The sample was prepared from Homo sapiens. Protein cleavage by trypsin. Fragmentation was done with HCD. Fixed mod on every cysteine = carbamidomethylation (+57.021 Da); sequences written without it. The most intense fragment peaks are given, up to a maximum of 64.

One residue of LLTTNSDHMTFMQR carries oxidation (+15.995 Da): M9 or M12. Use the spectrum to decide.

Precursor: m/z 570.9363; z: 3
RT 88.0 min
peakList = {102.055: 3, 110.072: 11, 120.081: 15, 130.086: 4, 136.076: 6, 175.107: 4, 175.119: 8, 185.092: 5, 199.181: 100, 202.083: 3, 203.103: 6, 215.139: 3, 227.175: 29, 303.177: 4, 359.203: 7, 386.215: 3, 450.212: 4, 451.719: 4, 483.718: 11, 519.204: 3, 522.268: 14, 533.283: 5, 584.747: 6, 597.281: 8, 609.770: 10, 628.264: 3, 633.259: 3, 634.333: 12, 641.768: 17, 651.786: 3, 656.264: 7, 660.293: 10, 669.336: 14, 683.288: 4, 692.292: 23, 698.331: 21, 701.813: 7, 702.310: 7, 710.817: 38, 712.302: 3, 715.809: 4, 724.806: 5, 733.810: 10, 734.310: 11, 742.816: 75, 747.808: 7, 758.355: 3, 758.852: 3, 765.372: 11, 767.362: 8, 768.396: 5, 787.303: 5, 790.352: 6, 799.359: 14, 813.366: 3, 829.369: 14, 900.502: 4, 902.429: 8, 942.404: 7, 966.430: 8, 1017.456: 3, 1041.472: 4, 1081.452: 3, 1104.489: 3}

Supporting ion data: y_3 at 450.212, y_4 at 597.281 and y_5 at 698.331. Fit: M12, not M9. It is on M12, making the peptide LLTTNSDHMTFM[+15.9949]QR.

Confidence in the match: almost certain, 99%
Annotated peaks: immonium H (110.07), immonium F (120.08), TT-CO internal (175.11), y_1 (175.12), TT-H2O internal (185.09), a_2 (199.18), NS internal (202.08), TT internal (203.10), LT internal (215.14), b_2 (227.18), y_2 (303.18), y_3-CH4SO (386.22), y_3 (450.21), y_7-CH4SO^2 (451.72), y_7^2 (483.72), y_4-CH4SO (533.28), y_9^2 (584.75), y_4 (597.28), y_10-CH4SO^2 (609.77), y_10-NH3^2 (633.26), y_5-CH4SO (634.33), y_10^2 (641.77), y_11-CH4SO^2 (660.29), y_11-H2O^2 (683.29), y_11^2 (692.29), y_5 (698.33), y_12-CH4SO^2 (710.82), y_12-H2O^2 (733.81), y_12-NH3^2 (734.31), y_12^2 (742.82), y_6-CH4SO (765.37), y_13-CH4SO^2 (767.36), y_13-H2O^2 (790.35), y_13^2 (799.36), y_6 (829.37), y_7-CH4SO (902.43), y_7 (966.43), y_8-CH4SO (1017.46), y_8 (1081.45), y_9-CH4SO (1104.49)